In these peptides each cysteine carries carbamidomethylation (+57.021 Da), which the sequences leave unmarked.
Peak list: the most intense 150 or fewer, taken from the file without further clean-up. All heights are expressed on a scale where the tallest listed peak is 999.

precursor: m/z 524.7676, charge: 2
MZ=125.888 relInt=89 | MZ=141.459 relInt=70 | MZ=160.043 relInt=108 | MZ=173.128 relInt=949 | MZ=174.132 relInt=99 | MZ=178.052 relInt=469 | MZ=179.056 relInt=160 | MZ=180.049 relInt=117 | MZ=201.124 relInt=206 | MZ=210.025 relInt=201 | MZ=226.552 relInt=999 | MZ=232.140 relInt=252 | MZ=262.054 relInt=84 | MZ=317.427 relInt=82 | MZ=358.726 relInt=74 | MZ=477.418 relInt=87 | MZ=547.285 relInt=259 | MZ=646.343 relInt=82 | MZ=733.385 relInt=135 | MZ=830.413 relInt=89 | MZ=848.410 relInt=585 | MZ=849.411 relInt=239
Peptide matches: {"TVDSVLSDGR": "very strong"}
Chemical formula: C42H73N13O18
Error: +0.9 ppm
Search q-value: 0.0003
From protein: dTDP-4-amino-4,6-dideoxygalactose transaminase (SAMN02745226_01755, A0A1M7T9U2)
Location: 21-30
Organism: Fervidobacterium gondwanense
Observed mass: 1047.521 Da
Order not shown by the fragments: T1-V2, S4-V5, L6-D8, G9-R10
Fragment assignments: 173.128 is a2, 174.132 is a2 isotope, 201.124 is b2, 232.140 is y2, 547.285 is y5, 733.385 is y7, 848.410 is y8, 849.411 is y8 isotope

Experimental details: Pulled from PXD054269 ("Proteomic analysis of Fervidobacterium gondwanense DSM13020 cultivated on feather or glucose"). The sample is from Fervidobacterium gondwanense DSM 13020. Sample conditions: strain: DSM 13020; genome: CP126501. The peptides come from proteins digested with trypsin. The instrument used was Orbitrap Exploris 480.